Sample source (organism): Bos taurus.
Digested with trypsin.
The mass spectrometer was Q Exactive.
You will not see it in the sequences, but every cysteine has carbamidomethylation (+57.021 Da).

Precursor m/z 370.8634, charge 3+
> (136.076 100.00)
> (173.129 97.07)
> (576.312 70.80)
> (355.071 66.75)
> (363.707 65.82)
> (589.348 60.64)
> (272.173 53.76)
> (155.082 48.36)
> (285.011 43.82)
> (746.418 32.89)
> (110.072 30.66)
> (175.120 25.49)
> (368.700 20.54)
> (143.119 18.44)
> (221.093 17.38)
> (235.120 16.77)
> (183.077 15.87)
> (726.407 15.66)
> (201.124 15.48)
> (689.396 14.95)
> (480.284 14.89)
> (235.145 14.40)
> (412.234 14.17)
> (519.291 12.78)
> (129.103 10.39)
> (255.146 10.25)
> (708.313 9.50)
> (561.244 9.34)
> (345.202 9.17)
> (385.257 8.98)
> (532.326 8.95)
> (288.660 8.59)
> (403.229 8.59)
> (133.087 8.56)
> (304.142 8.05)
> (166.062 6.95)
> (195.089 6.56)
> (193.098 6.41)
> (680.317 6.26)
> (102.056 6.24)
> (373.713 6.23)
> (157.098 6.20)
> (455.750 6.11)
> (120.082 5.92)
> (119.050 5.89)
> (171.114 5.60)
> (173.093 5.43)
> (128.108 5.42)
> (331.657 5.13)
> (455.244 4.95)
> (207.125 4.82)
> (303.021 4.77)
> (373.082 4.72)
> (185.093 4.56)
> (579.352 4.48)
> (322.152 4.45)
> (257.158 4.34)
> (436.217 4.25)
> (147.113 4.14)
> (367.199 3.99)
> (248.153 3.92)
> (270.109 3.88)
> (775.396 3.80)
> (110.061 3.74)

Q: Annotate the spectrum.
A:
  175.12 y1
  272.17 y2
  385.26 y3
  532.33 y4
  589.35 y5
  726.41 y6
  363.71 y6++
  412.23 y7++
  455.75 y8++
  255.15 y2-NH3
  183.08 b2-H2O
  270.11 b3-H2O
  561.24 b6-H2O
  708.31 b7-H2O
  102.06 a1
  173.09 a2
  304.14 int SPH-H2O
  322.15 int SPH
  455.24 int HGFL
  110.07 immonium H
  120.08 immonium F

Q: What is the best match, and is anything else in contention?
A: EASPHGFLPR
Reliability: firm
Other candidates: none found

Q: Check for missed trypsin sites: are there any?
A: None were missed.

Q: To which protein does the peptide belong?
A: Cystathionine gamma-lyase (CTH, Q58DW2), residues 5 to 14; number of other genes with the same peptide: 1.